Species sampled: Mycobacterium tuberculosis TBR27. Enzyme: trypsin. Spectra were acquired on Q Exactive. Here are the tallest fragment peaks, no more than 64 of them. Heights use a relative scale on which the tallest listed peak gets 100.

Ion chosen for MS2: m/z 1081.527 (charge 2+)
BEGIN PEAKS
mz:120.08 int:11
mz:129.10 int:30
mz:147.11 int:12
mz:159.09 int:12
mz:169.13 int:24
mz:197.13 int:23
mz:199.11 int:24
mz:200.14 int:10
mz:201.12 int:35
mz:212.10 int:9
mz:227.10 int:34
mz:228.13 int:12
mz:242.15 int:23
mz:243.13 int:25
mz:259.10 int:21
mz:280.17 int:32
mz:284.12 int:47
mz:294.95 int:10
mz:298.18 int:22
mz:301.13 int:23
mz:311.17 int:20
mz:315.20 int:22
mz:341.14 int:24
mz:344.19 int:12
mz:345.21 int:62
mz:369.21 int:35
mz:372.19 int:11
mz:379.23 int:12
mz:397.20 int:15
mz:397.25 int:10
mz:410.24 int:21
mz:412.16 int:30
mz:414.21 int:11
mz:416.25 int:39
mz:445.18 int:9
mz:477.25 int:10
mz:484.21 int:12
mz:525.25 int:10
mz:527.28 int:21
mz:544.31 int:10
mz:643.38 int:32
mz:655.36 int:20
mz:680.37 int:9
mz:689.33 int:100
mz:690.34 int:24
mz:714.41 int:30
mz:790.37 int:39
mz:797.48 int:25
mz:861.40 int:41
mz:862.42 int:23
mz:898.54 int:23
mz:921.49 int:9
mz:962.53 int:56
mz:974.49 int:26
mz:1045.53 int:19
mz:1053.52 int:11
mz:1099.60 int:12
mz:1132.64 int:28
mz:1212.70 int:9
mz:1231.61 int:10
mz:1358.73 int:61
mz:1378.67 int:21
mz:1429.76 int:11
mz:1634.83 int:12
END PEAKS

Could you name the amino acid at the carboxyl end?
Lysine, written K.

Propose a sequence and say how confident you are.
IQGGWLEFDAAIATPDQMAK 0.90

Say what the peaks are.
147.11 y1 | 477.25 y4 | 689.33 y6 | 790.37 y7 | 861.40 y8 | 974.49 y9 | 1045.53 y10 | 1231.61 y12 | 1378.67 y13 | 242.15 b2 | 655.36 b6 | 129.10 y1-H2O | 200.14 y2-H2O | 201.12 y2-NH3 | 525.25 b5-NH3 | 301.13 int(GGW) | 341.14 int(PDQ) | 414.21 int(GGWL) | 120.08 imm(F) | 159.09 imm(W) | 690.34 y6 isotope
Looks chimeric with: GSNLEFALGYSHPVVIEAPEGITFAVQAPTK (3+, m/z 1081.57): 259.10 b3 | 345.21 y3 | 372.19 b4 | 416.25 y4 | 544.31 y5 | 643.38 y6 | 714.41 y7 | 962.53 y9 | 1132.64 y11 | 1358.73 y13 | 1429.76 y14